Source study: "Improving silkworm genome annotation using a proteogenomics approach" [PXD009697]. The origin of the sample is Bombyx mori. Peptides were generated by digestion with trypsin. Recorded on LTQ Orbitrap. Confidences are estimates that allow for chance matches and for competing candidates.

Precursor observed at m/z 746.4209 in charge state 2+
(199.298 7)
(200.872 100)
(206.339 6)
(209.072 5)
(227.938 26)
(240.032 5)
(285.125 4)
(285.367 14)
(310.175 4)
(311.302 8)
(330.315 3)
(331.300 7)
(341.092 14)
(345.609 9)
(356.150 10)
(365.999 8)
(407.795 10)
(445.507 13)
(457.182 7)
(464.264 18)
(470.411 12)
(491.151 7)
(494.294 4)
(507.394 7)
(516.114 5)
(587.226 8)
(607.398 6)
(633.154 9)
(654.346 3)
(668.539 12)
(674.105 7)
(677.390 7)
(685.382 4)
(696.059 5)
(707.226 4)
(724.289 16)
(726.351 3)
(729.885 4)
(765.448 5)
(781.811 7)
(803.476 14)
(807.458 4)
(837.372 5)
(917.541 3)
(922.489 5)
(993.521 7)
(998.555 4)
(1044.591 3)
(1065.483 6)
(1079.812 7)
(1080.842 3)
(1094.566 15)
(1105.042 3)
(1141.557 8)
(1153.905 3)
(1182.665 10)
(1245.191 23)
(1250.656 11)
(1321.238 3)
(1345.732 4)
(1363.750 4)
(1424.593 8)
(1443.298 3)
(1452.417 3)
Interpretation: KLGVTADAIEAIYK (high, 90%)
Calculated monoisotopic mass: 1490.8344 Da
Precursor mass error: -4.8 ppm
Matched intensity: 13%
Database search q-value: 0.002
Source protein: Large ribosomal subunit protein uL18 (RpL5, O76190)
Location: 228-241
Species: Bombyx mori
Neutral mass: 1490.827 Da
Residues whose order the peaks leave open: G3-V4, A8-E10, A11-I12
Explained peaks: y10 (1094.566), y12 (1250.656), b12 (1182.665), y9 (993.521), y8 (922.489), b13 (1345.732), y2 (310.175), b10 (998.555), b7 (685.382), y4 (494.294), y13 (1363.750), y7 (807.458)